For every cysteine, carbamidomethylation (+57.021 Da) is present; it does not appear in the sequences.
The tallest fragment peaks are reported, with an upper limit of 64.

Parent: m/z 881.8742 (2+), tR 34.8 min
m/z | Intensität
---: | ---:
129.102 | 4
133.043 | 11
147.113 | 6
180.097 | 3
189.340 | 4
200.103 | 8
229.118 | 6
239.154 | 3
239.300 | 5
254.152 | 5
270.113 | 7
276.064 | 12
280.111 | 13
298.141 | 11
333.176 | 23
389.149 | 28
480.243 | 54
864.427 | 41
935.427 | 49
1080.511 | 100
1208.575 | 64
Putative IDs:
#1 IDCFM(ox)DGNTNVFGEK 90%
PTMs: oxidation on M5
Calculated monoisotopic mass: 1761.7338 Da
Error: +0.0 ppm
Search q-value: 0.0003
Protein: Nucleolar protein 56 (CHLRE_12g525200v5, A0A2K3D4E7)
Position in protein: 384-398
Observed mass: 1761.734 Da
Order not fixed by the main ion series: I1-D2, F4-V11, G13-E14
Fragment assignments: 147.113 = y1; 333.176 = y3; 480.243 = y4; 229.118 = b2; 389.149 = b3; 129.102 = y1-H2O; 276.064 = internal DC; 133.043 = Imm-C(cam)

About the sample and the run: Organism of origin: Chlamydomonas reinhardtii. Sample details: material: cells, membrane-enriched pellet; treatment: control (UV-B blocked); time: 16 h; medium: High Salt Medium. For digestion, trypsin was used. Run on Q Exactive HF.